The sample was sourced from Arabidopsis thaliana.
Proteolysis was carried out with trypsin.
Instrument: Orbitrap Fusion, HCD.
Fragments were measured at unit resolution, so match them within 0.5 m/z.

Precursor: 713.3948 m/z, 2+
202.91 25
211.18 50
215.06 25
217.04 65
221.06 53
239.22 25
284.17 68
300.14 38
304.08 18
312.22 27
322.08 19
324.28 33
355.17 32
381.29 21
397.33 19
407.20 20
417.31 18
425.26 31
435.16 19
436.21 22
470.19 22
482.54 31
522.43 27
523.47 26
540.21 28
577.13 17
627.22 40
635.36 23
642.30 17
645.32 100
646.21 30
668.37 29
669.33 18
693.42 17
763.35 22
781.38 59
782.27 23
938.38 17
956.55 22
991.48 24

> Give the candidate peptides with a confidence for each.
GLLADPTLPLLTDS [99%]

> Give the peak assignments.
y6	645.32
b3	284.17
b8	781.38
y2	221.06
b4	355.17
y6 13C	646.21
b7	668.37
b10	991.48
b8 13C	782.27
b8-H2O	763.35
y9	956.55
b5	470.19
y3	322.08
y4	435.16
y3-H2O	304.08